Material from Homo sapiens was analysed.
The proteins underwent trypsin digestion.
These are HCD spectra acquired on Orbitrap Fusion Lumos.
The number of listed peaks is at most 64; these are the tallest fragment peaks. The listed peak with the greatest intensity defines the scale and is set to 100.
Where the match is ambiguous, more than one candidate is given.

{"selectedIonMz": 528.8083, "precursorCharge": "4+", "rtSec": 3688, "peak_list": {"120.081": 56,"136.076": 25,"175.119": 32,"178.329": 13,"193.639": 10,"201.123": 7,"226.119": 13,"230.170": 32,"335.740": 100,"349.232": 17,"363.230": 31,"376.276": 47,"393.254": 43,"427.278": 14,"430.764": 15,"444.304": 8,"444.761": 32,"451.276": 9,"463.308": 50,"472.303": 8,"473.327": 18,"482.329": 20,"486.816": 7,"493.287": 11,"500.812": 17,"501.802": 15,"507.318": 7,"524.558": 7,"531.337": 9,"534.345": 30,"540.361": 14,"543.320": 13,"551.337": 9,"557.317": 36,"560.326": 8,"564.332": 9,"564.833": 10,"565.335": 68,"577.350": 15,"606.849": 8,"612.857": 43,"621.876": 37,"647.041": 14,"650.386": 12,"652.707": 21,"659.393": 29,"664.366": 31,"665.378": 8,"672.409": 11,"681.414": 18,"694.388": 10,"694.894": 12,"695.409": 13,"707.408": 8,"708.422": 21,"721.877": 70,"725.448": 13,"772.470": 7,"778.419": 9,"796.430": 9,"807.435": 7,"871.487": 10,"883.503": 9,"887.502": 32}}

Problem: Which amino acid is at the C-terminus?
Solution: Arginine, written R.

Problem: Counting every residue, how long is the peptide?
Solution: 15 residues in total.

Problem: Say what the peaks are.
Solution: 136.076 is imm. Y, 175.119 is y1+, 193.639 is b1++, 226.119 is internal PQ, 230.170 is cleaved tag, 335.740 is y5++, 363.230 is b4++, 393.254 is y6++, 427.278 is y3-NH3+, 444.304 is y3+, 444.761 is b5++, 482.329 is b2-NH3+, 493.287 is b6++, 524.558 is parent-NH3++++, 540.361 is y4-NH3+, 557.317 is b7++, 564.332 is y9++, 564.833 is y9++ isotope, 606.849 is b8++, 612.857 is y10++, 664.366 is b9++, 694.388 is y11++, 694.894 is y11++ isotope, 708.422 is b4-NH3+, 721.877 is b10++, 725.448 is b4+, 778.419 is b11++, 807.435 is y13++, 871.487 is b5-NH3+, 883.503 is y7-NH3+

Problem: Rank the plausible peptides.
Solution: [+229.1629]-RLPEYPQVDDLLLRR (99%)

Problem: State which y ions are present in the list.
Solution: y1, y3, y5, y6, y9, y10, y11 and y13.

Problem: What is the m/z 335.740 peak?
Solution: mz=335.740; ion=y5++; description=the last 5 residues (LLLRR), charge 2+

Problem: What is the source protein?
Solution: Translation initiation factor eIF2B subunit delta (EIF2B4, Q9UI10), residues 143 to 157.